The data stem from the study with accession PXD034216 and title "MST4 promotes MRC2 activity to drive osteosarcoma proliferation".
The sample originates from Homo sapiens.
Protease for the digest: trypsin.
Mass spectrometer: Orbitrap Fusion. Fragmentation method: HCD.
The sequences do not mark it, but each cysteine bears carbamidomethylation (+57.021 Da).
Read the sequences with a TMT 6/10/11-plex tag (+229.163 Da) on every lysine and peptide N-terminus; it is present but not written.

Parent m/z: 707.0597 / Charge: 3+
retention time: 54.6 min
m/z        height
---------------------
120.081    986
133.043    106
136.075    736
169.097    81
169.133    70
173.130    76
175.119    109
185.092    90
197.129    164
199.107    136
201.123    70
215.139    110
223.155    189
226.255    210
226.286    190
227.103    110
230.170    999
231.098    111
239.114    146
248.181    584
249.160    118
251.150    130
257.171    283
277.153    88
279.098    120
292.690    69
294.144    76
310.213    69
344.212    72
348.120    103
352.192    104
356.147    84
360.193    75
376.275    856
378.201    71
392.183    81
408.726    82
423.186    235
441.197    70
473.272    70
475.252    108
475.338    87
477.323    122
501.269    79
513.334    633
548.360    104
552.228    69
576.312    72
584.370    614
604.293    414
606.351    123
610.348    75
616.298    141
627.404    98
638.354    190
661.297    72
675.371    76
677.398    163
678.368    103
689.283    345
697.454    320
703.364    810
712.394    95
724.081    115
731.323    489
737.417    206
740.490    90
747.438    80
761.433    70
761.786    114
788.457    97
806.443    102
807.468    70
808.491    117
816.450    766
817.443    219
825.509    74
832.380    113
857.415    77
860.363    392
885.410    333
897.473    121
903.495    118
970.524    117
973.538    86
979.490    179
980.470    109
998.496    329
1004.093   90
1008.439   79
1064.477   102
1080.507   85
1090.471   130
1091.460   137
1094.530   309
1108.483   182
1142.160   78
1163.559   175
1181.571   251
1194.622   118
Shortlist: {"NMEVLYDSLQLAHK": "secure, 99%"}
Chemical formula: C89[13C]8H157N21[15N]2O27S; Cleavages seen: 12 of 13; Protein match: DNA polymerase epsilon catalytic subunit A (POLE, Q07864)
Annotation:
m/z 136.075: imm. Y
m/z 230.170: tag ion
m/z 257.171: y(2)++
m/z 292.690: y(3)++
m/z 344.212: b(1)
m/z 376.275: y(1)
m/z 392.183: LYD internal
m/z 475.252: b(2)
m/z 513.334: y(2)
m/z 584.370: y(3)
m/z 604.293: b(3)
m/z 675.371: a(4)
m/z 697.454: y(4)
m/z 703.364: b(4)
m/z 788.457: a(5)
m/z 808.491: y(5)-NH3
m/z 816.450: b(5)
m/z 825.509: y(5)
m/z 1094.530: b(7)
m/z 1163.559: b(8)-H2O
m/z 1181.571: b(8)